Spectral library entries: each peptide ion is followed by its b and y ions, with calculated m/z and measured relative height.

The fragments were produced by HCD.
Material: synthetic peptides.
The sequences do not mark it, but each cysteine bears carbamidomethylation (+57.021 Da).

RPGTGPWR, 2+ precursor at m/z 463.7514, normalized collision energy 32
[175.119,67%] <y1>
[254.161,15%] <b2>
[283.656,9%] <b6(2+)>
[376.696,11%] <b7(2+)>
[385.701,24%] <y7(2+)>
[412.230,7%] <b4>
[458.251,4%] <y3>
[469.252,41%] <b5>
[515.273,9%] <y4>
[566.305,7%] <b6>
[616.320,7%] <y5>
[673.342,28%] <y6>
[752.384,37%] <b7>
[770.394,100%] <y7>

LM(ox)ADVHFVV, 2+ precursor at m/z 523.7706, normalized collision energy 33
[118.086,14%] <y1>
[217.155,21%] <y2>
[261.127,35%] <b2>
[332.164,5%] <b3>
[342.163,100%] <b6(2+)>
[364.223,2%] <y3>
[415.697,37%] <b7(2+)>
[447.191,11%] <b4>
[465.231,5%] <b8(2+)>
[467.229,3%] <y8(2+)>
[501.282,23%] <y4>
[546.259,25%] <b5>
[600.350,15%] <y5>
[683.318,60%] <b6>
[715.377,7%] <y6>
[786.414,32%] <y7>
[830.387,13%] <b7>
[929.455,3%] <b8>
[933.450,20%] <y8>

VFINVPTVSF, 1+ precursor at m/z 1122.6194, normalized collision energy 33
[166.086,3%] <y1>
[247.144,43%] <b2>
[253.118,15%] <y2>
[352.187,11%] <y3>
[360.228,24%] <b3>
[453.234,3%] <y4>
[474.271,71%] <b4>
[550.287,100%] <y5>
[573.340,38%] <b5>
[649.356,7%] <y6>
[670.392,2%] <b6>
[771.440,4%] <b7>
[870.508,6%] <b8>

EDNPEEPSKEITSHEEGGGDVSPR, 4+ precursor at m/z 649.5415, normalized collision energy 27
[229.640,1%] <y4(2+)>
[245.077,8%] <b2>
[272.172,3%] <y2>
[359.120,3%] <b3>
[359.204,14%] <y3>
[458.272,12%] <y4>
[566.608,2%] <y16(3+)>
[570.257,5%] <y11(2+)>
[573.299,2%] <y5>
[595.618,1%] <y17(3+)>
[613.773,3%] <y12(2+)>
[627.969,38%] <y18(3+)>
[630.321,2%] <y6>
[664.297,17%] <y13(2+)>
[670.984,9%] <y19(3+)>
[687.342,2%] <y7>
[713.998,13%] <y20(3+)>
[720.839,9%] <y14(2+)>
[744.363,8%] <y8>
[746.349,100%] <y21(3+)>
[784.363,22%] <y22(3+)>
[785.361,17%] <y15(2+)>
[822.705,6%] <y23(3+)>
[849.408,1%] <y16(2+)>
[873.406,6%] <y9>
[941.451,7%] <y18(2+)>
[1002.449,3%] <y10>
[1005.972,1%] <y19(2+)>

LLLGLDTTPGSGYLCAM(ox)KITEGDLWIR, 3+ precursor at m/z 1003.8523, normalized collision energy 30
[175.119,14%] <y1>
[227.175,56%] <b2>
[288.203,4%] <y2>
[340.259,6%] <b3>
[397.281,25%] <b4>
[474.282,5%] <y3>
[510.365,4%] <b5>
[587.366,25%] <y4>
[625.392,4%] <b6>
[726.440,4%] <b7>
[759.415,14%] <y6>
[804.897,5%] <y13(2+)>
[827.487,4%] <b8>
[861.439,4%] <y14(2+)>
[888.457,6%] <y7>
[971.482,6%] <y16(2+)>
[989.505,25%] <y8>
[1014.998,5%] <y17(2+)>
[1043.508,6%] <y18(2+)>
[1061.550,6%] <b20(2+)>
[1092.035,100%] <y19(2+)>
[1102.589,15%] <y9>
[1142.559,19%] <y20(2+)>
[1193.083,12%] <y21(2+)>
[1230.684,8%] <y10>
[1250.596,21%] <y22(2+)>
[1307.138,5%] <y23(2+)>
[1335.649,14%] <y24(2+)>
[1377.719,2%] <y11>
[1392.191,5%] <y25(2+)>
[1448.757,2%] <y12>
[1608.787,2%] <y13>

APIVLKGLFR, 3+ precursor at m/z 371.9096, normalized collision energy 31
[169.097,12%] <b2>
[175.119,11%] <y1>
[218.139,3%] <y3(2+)>
[282.181,5%] <b3>
[310.698,21%] <y5(2+)>
[322.187,18%] <y2>
[367.240,24%] <y6(2+)>
[416.774,37%] <y7(2+)>
[435.271,12%] <y3>
[473.316,33%] <y8(2+)>
[492.293,100%] <y4>
[521.842,7%] <y9(2+)>
[620.388,65%] <y5>
[733.472,62%] <y6>
[832.540,38%] <y7>
[945.624,4%] <y8>